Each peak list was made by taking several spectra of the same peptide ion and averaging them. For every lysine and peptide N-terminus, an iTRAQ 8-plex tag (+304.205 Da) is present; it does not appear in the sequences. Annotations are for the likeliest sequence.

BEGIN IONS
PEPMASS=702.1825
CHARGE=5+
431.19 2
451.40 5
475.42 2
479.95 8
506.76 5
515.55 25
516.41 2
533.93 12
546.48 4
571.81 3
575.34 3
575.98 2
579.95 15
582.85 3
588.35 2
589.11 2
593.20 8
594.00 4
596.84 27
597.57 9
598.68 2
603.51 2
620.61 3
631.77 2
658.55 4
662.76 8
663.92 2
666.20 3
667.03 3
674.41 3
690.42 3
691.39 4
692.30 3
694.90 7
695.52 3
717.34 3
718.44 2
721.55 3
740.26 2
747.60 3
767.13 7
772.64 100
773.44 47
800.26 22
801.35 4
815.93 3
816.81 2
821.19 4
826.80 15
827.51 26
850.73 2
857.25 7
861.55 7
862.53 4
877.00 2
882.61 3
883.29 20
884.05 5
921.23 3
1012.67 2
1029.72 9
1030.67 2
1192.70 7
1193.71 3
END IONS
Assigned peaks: 451.40 [y1], 695.52 [y3], 593.20 [y5^2], 800.26 [y9^2], 772.64 [y16^3], 826.80 [y17^3], 883.29 [y19^3], 475.42 [b2], 546.48 [b3], 603.51 [b4], 690.42 [b5], 747.60 [b6], 861.55 [b7], 1029.72 [b9], 515.55 [b9^2], 1192.70 [b10], 596.84 [b10^2], 862.53 [b7 iso1], 1030.67 [b9 iso1], 1193.71 [b10 iso1]
Interpretation: GLAGSGNPAYPGGPFFNPLGFGKDEK
Match confidence: 99%
Molecular formula: C141[13C]21H244N39[15N]3O44 | Explained intensity: 53% | Source protein: Photosystem I chlorophyll a/b-binding protein 3-1, chloroplastic (LHCA3, Q9SY97) | Taxon: Arabidopsis thaliana | Residues whose order the peaks leave open: G1-L2, P8-A9, P11-N17, P18-F21, G22-K23, D24-E25

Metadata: Biological source: Arabidopsis thaliana. Fragment ions were generated by CID. Fragments were measured at unit resolution, so match them within 0.5 m/z.